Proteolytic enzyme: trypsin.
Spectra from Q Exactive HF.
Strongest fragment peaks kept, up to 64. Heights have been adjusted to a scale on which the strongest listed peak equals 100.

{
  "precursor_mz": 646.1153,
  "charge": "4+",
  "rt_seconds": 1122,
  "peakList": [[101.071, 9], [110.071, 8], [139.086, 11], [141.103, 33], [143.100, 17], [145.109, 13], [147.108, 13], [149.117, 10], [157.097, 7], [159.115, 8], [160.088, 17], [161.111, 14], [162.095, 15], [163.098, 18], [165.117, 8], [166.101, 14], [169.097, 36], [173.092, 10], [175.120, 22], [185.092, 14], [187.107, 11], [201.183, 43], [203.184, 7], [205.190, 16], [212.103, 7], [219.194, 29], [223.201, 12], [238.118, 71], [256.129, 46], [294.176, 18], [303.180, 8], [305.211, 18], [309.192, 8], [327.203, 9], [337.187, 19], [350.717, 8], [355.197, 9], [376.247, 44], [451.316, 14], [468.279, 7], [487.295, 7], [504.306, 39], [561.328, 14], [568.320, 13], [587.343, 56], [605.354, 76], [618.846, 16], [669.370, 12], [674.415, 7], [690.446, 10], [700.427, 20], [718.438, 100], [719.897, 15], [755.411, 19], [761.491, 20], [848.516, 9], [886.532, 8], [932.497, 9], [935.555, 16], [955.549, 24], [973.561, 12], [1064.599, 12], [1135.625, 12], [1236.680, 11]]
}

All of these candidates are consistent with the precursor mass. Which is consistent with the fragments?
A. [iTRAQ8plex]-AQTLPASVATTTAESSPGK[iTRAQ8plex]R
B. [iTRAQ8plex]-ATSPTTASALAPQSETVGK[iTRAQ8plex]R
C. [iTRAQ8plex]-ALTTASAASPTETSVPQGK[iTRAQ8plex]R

A, namely [iTRAQ8plex]-AQTLPASVATTTAESSPGK[iTRAQ8plex]R.

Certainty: 0.99
Fragment matches: 101.07 (Imm-Q), 141.10 (internal PA-CO), 157.10 (internal SP-CO), 169.10 (internal PA), 173.09 (internal AT), 175.12 (y1+), 185.09 (internal SP), 187.11 (internal SV), 238.12 (internal PAS-H2O), 256.13 (internal PAS), 305.21 (cleaved tag), 355.20 (internal PASV), 376.25 (b1+), 468.28 (y6++), 504.31 (b2+), 568.32 (y8++), 587.34 (b3-H2O+), 605.35 (b3+), 618.85 (y9++), 669.37 (y10++), 674.42 (internal SPGK[iTRAQ8plex]), 690.45 (a4+), 700.43 (b4-H2O+), 718.44 (b4+), 719.90 (y11++), 755.41 (y12++), 761.49 (y4+), 848.52 (y5+), 886.53 (b6+), 932.50 (y16++), 935.56 (y6+), 955.55 (b7-H2O+), 973.56 (b7+), 1064.60 (y7+), 1135.63 (y8+), 1236.68 (y9+)